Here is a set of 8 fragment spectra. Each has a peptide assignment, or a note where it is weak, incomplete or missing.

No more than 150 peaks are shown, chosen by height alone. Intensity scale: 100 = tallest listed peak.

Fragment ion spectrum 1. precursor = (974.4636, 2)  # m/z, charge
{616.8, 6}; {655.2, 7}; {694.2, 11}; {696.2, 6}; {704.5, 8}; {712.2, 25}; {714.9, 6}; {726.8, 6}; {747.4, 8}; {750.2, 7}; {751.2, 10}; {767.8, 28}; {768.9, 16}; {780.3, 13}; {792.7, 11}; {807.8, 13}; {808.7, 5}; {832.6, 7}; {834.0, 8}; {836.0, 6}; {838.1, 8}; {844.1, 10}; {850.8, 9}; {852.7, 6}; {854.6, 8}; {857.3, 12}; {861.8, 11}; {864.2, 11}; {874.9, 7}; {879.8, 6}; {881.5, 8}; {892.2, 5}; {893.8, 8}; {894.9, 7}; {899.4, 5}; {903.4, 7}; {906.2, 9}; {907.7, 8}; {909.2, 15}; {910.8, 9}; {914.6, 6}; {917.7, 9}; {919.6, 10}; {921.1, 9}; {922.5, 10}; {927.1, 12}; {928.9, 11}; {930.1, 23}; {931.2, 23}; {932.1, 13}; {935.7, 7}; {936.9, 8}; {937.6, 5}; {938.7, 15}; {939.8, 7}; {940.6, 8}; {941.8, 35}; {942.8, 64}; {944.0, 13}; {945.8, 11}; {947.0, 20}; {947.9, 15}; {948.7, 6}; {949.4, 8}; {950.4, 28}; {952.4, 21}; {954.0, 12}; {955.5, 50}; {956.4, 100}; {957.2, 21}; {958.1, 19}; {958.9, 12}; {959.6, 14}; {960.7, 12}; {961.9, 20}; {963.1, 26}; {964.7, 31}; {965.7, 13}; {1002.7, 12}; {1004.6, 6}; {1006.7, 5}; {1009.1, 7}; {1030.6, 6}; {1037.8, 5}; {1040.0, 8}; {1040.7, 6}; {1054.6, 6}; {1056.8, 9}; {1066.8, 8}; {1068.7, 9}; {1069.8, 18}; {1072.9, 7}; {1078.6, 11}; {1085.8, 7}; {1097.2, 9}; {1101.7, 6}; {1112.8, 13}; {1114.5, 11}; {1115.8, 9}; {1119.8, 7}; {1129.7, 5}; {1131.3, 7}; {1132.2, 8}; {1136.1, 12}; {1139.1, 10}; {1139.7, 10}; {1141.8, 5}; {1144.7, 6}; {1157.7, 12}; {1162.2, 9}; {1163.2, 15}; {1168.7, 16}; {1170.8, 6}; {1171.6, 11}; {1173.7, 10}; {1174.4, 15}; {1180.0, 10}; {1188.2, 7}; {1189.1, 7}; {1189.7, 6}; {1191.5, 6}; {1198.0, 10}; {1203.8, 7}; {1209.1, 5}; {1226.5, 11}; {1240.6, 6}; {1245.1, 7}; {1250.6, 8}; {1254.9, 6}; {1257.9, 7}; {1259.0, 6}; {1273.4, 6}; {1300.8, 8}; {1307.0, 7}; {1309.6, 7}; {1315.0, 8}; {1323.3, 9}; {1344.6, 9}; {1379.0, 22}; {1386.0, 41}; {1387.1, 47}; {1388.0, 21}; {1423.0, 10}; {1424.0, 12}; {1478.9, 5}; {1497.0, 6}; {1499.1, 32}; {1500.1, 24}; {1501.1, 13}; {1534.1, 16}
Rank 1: IKVDNPIVEMDGDEM[Oxidation]AR 80%; IKVDNPIVEM[Oxidation]DGDEMAR 10%
Fragment assignments (top candidate): 694.2 -> y6 | 780.3 -> b7 | 1139.7 -> b10

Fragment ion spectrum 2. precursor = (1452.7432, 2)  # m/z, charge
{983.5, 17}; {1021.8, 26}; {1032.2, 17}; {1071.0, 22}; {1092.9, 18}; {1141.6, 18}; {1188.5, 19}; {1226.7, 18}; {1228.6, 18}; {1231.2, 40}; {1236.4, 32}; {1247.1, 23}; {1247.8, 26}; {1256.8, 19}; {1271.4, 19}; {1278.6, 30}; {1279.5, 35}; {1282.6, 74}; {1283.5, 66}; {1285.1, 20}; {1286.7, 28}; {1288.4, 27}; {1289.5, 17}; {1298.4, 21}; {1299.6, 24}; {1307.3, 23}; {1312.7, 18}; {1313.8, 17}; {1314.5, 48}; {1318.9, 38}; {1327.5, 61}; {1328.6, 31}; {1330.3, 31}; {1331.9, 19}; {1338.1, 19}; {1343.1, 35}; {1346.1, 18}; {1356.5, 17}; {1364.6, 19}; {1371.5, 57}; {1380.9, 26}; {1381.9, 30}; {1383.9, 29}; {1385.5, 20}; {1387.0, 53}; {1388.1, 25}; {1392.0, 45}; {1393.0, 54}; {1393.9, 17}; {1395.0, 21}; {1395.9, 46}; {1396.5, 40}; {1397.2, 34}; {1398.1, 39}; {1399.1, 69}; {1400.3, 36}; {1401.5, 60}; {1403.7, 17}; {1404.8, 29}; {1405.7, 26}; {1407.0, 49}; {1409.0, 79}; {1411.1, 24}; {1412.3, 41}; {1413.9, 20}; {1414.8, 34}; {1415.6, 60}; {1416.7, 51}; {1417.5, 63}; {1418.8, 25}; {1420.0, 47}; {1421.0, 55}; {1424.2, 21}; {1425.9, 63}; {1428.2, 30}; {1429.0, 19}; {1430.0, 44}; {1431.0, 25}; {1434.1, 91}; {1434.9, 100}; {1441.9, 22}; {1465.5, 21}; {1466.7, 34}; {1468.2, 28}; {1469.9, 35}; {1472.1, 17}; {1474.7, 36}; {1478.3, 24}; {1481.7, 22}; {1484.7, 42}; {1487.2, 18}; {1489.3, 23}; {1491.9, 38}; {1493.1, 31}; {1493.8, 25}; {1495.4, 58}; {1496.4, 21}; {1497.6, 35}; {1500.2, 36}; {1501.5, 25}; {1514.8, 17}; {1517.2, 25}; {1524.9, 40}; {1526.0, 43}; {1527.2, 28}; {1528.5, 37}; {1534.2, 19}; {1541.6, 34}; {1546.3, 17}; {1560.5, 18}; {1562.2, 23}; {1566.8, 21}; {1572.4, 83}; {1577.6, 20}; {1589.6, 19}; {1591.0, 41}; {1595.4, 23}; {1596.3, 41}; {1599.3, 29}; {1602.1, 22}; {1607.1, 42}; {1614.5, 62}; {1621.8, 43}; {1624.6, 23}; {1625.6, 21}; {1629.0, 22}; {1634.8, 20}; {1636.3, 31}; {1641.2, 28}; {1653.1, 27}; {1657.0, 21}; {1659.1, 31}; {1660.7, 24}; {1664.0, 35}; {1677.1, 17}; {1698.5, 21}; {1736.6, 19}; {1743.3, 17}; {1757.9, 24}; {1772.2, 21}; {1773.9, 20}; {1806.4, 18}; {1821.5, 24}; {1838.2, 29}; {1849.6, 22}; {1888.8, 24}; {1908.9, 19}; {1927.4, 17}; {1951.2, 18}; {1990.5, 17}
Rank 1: GVAVTNTPDVLTDETADLAM[Oxidation]ALLLGTMR 40%; GVAVTNTPDVLTDETADLAMALLLGTM[Oxidation]R 5%; EKRAANSGLHLEEGAAAQPMQLEGIQR 5%; something else 50%
Fragment assignments (top candidate): 1021.8 -> y9 | 1621.8 -> y15 | 1951.2 -> y18 | 1566.8 -> b16-H2O

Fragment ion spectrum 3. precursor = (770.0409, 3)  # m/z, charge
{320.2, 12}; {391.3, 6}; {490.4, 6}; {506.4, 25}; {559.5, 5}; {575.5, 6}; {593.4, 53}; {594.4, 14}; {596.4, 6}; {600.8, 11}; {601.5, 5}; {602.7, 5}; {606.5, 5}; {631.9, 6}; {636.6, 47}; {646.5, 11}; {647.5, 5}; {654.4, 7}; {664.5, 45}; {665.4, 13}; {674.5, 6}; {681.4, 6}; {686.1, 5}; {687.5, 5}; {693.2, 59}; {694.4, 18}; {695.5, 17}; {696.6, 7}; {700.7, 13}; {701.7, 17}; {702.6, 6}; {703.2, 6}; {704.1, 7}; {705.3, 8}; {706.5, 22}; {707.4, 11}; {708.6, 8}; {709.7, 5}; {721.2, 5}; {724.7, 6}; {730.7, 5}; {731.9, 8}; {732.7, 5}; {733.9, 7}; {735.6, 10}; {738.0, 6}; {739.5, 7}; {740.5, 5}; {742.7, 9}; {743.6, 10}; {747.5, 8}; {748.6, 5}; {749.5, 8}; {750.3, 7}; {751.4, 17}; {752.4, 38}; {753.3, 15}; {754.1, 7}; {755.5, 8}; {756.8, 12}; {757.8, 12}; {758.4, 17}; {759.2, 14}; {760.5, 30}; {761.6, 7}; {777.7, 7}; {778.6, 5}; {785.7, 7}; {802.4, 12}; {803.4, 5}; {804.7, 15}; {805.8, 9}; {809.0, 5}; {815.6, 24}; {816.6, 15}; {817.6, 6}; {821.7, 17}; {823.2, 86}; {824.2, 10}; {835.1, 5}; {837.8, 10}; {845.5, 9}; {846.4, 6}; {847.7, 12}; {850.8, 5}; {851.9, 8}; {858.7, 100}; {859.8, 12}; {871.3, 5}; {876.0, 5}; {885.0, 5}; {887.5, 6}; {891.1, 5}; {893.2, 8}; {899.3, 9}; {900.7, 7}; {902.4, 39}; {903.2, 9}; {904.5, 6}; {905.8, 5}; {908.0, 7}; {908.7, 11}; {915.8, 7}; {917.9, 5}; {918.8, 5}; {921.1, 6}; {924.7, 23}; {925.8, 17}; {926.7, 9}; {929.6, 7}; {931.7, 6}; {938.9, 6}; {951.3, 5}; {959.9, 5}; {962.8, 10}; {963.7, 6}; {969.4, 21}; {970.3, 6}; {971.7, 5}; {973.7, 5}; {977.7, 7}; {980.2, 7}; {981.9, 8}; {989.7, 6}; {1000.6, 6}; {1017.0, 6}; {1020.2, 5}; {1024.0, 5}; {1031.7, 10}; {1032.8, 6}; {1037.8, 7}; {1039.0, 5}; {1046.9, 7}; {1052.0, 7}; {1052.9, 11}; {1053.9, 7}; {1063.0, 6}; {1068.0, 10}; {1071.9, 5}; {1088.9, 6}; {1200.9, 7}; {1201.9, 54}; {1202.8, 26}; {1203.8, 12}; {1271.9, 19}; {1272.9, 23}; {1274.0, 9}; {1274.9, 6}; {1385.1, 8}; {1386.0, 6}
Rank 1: ALM[Oxidation]EPEEIAEAALFLASDESR 99%
Fragment assignments: 391.3 -> y3 | 506.4 -> y4 | 593.4 -> y5 | 664.5 -> y6 | 1037.8 -> y9 | 687.5 -> b6 | 929.6 -> b8 | 1000.6 -> b9 | 1271.9 -> b12 | 636.6 -> b12^2 | 693.2 -> b13^2 | 823.2 -> b15^2 | 858.7 -> b16^2 | 902.4 -> b17^2 | 760.5 -> y7-NH3 | 757.8 -> b14-H2O^2 | 924.7 -> y8 or y17^2 | 594.4 -> y5+i | 665.4 -> y6+i | 761.6 -> y7-NH3+i | 1039.0 -> y9+i

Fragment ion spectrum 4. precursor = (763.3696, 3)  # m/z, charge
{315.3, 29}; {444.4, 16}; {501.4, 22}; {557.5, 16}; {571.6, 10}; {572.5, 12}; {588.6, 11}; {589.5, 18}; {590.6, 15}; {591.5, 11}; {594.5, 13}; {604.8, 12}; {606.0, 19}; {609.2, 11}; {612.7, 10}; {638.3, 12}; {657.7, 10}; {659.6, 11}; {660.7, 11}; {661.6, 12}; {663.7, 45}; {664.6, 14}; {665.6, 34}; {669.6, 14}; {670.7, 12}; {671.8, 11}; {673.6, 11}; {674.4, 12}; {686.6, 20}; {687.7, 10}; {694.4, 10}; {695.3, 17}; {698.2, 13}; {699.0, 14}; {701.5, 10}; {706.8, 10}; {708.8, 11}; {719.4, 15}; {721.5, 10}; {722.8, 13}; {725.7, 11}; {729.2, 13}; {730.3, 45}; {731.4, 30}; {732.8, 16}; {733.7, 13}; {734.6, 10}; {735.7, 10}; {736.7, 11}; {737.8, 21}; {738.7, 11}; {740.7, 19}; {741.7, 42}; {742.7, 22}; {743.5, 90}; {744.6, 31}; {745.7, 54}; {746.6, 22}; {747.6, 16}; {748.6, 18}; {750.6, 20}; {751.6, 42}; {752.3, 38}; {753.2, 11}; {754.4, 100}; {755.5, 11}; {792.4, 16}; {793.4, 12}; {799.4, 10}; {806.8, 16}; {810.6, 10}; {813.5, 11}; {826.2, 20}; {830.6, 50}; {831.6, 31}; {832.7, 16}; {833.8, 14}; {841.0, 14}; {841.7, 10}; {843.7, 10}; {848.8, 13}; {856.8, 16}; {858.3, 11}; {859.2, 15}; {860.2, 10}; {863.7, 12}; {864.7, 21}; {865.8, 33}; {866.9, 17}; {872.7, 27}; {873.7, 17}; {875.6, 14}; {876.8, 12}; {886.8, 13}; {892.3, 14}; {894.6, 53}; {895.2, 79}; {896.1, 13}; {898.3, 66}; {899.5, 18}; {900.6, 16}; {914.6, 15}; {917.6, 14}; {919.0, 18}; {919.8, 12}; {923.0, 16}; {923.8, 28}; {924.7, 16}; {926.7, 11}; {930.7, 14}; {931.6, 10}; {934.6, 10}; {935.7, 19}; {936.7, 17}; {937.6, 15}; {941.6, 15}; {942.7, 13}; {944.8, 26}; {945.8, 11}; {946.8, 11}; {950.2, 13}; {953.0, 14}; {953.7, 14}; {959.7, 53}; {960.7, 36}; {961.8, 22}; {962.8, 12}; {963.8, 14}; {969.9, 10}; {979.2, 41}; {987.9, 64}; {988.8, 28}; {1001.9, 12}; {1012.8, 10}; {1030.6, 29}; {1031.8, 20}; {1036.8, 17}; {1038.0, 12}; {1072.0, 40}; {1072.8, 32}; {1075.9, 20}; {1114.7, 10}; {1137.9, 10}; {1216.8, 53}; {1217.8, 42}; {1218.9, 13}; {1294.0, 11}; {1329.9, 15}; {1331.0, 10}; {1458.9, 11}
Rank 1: LGVNPIM[Oxidation]MSAGELESGNAGEPAK 75%; LGVNPIMM[Oxidation]SAGELESGNAGEPAK 25%
Fragment assignments (top candidate): 315.3 -> y3 | 444.4 -> y4 | 501.4 -> y5 | 572.5 -> y6 | 686.6 -> y7 | 743.5 -> y8 | 830.6 -> y9 | 594.5 -> b6 | 741.7 -> b7 | 872.7 -> b8 | 1030.6 -> b10 | 1216.8 -> b12 | 609.2 -> b12^2 | 1458.9 -> b14 | 730.3 -> b14^2 | 859.2 -> b17^2 | 894.6 -> b18^2 | 987.9 -> b20^2 | 1072.0 -> b22^2 | 813.5 -> y9-NH3 | 665.6 -> y14^2 or b13^2 | 941.6 -> b9-H2O or y10-H2O | 959.7 -> y10 or b9 | 1329.9 -> b13 or y14 | 687.7 -> y7+i | 742.7 -> b7+i | 744.6 -> y8+i | 831.6 -> y9+i | 873.7 -> b8+i | 1031.8 -> b10+i | 1217.8 -> b12+i

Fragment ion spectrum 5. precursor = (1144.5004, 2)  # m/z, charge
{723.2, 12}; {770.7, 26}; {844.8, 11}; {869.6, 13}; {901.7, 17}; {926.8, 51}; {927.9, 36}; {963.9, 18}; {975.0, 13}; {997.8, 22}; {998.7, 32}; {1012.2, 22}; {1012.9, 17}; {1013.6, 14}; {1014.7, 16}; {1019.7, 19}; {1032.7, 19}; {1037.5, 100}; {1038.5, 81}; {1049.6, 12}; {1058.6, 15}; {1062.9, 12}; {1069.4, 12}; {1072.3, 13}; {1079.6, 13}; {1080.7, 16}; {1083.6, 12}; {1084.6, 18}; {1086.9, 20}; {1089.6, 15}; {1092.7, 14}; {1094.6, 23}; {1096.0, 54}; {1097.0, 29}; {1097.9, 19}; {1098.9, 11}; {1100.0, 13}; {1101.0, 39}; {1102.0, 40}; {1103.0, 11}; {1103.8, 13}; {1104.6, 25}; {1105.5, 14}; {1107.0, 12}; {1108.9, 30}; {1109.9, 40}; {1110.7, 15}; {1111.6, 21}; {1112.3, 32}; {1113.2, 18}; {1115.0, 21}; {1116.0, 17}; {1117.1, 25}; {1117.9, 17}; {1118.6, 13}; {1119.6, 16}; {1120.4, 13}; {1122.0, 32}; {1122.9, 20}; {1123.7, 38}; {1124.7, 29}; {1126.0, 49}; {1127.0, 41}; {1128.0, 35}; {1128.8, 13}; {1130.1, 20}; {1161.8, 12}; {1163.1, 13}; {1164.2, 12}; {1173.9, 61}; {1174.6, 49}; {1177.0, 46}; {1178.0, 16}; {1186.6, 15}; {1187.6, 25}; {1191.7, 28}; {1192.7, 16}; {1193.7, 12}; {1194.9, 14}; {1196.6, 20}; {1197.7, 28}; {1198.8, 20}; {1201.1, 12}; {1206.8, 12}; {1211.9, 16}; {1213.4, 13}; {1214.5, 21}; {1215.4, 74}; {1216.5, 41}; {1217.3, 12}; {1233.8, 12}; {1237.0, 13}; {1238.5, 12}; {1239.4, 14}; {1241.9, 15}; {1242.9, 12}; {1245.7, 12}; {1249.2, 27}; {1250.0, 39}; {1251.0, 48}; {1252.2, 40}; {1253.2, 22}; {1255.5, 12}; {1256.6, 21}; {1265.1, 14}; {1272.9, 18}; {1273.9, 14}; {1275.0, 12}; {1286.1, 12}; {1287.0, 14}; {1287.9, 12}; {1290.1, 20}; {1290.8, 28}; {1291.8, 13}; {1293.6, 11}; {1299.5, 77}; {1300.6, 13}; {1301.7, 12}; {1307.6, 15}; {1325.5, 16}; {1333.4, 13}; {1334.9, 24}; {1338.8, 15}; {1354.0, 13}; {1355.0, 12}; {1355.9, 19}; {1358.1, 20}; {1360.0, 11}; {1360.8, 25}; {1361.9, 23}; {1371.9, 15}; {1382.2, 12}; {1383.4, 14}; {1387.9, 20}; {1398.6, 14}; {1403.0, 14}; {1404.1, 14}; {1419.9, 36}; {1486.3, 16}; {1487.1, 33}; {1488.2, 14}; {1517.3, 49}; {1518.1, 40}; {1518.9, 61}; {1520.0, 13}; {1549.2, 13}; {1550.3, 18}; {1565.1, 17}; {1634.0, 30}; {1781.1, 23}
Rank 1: HAGEIFDVEEEMGSFNTYGR 90%
Fragment assignments: 844.8 -> y7 | 901.7 -> y8 | 1032.7 -> y9 | 1161.8 -> y10 | 1290.8 -> y11 | 1419.9 -> y12 | 1518.9 -> y13 | 1634.0 -> y14 | 1781.1 -> y15 | 770.7 -> b7 | 869.6 -> b8 | 998.7 -> b9 | 1256.6 -> b11 | 1387.9 -> b12 | 1291.8 -> y11+i | 1520.0 -> y13+i

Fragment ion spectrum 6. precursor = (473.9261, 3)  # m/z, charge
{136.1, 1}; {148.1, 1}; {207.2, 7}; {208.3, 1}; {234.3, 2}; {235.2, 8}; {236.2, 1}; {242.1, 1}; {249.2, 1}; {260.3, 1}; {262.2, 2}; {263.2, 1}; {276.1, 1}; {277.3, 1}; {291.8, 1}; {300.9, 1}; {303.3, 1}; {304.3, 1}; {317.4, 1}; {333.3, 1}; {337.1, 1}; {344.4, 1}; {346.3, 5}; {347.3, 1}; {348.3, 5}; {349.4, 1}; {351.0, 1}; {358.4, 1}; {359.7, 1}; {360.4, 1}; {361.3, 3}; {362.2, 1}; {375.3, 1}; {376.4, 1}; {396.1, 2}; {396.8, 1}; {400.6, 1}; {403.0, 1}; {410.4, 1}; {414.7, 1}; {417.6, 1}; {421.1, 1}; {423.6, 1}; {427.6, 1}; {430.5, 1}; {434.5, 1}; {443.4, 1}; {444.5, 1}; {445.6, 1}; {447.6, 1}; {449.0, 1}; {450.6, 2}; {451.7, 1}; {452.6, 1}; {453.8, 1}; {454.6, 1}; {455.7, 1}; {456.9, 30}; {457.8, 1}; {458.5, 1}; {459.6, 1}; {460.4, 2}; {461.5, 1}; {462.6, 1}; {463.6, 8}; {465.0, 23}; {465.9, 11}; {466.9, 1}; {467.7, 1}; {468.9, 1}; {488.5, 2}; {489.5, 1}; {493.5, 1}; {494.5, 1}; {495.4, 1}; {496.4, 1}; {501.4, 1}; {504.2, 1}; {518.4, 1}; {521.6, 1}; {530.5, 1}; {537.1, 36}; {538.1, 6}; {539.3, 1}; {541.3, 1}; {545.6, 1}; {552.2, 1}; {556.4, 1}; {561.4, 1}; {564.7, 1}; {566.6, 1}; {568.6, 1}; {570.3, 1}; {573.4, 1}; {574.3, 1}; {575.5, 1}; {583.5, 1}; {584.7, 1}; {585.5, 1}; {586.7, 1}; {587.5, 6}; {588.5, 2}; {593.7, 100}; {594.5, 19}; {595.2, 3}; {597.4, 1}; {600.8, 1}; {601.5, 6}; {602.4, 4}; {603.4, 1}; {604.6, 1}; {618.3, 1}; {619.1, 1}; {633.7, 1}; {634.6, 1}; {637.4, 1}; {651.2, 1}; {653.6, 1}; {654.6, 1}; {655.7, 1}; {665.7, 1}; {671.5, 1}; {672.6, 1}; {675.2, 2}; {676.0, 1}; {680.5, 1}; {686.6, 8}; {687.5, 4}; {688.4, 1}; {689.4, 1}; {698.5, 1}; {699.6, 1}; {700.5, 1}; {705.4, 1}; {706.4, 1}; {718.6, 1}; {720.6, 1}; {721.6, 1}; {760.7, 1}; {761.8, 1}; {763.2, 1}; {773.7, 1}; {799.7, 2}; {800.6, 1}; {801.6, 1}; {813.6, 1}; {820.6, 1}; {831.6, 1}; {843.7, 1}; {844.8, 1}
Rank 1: AYLFPLDEKPAR 90%
Fragment assignments: 463.6 -> y8^2 | 537.1 -> y9^2 | 593.7 -> y10^2 | 396.1 -> y10^3 | 235.2 -> b2 | 348.3 -> b3 | 207.2 -> a2

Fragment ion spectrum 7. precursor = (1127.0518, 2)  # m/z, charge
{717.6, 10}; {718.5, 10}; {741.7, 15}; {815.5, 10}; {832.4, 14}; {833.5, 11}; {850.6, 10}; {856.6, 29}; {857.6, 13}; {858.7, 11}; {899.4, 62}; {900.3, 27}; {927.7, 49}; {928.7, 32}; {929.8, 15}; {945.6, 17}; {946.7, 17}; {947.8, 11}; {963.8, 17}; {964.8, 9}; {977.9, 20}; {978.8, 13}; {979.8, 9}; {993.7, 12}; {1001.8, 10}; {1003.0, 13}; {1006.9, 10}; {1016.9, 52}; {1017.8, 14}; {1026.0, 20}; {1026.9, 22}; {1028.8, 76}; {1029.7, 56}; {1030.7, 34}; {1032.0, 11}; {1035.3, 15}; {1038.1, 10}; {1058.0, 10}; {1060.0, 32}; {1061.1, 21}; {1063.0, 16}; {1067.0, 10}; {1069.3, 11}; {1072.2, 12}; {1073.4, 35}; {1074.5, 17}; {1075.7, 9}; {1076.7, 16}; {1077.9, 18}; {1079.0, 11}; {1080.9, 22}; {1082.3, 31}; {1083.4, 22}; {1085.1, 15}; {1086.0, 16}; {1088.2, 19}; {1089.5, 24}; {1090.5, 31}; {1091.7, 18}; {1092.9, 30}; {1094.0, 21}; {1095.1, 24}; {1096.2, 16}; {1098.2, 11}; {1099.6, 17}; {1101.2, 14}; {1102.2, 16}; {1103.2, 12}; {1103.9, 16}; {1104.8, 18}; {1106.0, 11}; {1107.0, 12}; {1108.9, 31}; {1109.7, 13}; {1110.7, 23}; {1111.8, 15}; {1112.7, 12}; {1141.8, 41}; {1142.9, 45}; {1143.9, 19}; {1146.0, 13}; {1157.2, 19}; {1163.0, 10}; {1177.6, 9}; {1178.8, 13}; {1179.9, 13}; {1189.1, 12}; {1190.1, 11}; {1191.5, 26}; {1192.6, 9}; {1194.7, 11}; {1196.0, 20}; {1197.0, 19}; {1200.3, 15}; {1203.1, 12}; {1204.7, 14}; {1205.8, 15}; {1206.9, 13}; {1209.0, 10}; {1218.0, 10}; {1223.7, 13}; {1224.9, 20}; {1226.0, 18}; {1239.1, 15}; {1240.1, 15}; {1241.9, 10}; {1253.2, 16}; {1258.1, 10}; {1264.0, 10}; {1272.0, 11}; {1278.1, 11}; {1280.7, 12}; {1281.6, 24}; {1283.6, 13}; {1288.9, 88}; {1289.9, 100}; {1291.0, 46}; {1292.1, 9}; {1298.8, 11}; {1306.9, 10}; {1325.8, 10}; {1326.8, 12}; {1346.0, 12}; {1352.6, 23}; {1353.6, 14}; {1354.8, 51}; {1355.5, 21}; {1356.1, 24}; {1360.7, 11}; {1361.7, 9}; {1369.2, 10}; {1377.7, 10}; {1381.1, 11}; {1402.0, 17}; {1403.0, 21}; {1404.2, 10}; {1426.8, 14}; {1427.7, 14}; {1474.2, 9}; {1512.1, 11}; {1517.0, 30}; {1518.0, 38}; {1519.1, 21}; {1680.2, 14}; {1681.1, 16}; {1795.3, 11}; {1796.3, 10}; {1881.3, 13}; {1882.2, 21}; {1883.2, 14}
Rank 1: unknown

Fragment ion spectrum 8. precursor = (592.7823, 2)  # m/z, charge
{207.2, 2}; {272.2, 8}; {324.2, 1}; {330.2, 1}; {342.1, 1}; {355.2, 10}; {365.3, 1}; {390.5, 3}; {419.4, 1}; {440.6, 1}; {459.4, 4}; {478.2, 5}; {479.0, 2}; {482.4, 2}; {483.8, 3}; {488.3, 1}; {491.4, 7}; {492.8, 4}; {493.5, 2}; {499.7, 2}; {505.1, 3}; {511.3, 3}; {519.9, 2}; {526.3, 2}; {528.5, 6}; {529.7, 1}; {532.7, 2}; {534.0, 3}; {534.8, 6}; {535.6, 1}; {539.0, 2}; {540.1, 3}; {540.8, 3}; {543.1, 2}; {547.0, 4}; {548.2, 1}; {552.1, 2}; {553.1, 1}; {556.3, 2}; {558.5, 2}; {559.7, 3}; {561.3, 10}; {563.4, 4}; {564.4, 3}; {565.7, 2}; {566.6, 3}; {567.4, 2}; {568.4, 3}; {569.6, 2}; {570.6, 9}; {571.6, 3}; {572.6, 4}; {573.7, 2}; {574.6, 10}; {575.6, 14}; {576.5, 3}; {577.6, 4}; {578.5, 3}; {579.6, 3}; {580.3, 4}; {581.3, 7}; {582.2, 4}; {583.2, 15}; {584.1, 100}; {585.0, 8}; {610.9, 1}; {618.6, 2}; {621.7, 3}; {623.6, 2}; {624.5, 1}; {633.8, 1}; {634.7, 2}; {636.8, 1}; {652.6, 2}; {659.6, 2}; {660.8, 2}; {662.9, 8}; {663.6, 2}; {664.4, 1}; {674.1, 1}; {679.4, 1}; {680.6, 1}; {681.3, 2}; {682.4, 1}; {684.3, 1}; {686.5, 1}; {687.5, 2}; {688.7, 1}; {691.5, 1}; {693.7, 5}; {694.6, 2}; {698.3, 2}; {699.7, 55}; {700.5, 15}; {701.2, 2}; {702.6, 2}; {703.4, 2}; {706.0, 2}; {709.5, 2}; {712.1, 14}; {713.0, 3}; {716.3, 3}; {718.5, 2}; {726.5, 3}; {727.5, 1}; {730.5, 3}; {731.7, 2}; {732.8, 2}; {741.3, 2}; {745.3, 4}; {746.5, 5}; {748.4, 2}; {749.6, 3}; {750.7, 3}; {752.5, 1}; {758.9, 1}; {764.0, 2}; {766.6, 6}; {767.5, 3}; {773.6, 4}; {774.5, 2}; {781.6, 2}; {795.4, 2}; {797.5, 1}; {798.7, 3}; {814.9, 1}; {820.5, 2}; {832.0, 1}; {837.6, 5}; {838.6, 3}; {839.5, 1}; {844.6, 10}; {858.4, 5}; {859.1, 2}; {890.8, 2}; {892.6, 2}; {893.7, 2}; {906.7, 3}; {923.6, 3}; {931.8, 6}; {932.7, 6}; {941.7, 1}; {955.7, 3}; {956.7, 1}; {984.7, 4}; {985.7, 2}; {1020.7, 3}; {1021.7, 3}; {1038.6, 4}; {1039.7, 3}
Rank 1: EAFANFDKDK 98%
Fragment assignments: 795.4 -> b7 | 748.4 -> y6-H2O | 584.1 -> precursor-H2O^2

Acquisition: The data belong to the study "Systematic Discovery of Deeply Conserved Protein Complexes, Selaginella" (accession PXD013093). Species: Selaginella moellendorffii. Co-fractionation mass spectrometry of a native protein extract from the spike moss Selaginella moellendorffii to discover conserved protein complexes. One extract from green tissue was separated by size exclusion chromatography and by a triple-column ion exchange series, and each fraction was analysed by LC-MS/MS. Proteolytic enzyme: trypsin. The instrument used was Orbitrap Fusion Lumos. Fragments were measured at unit resolution, so match them within 0.5 m/z.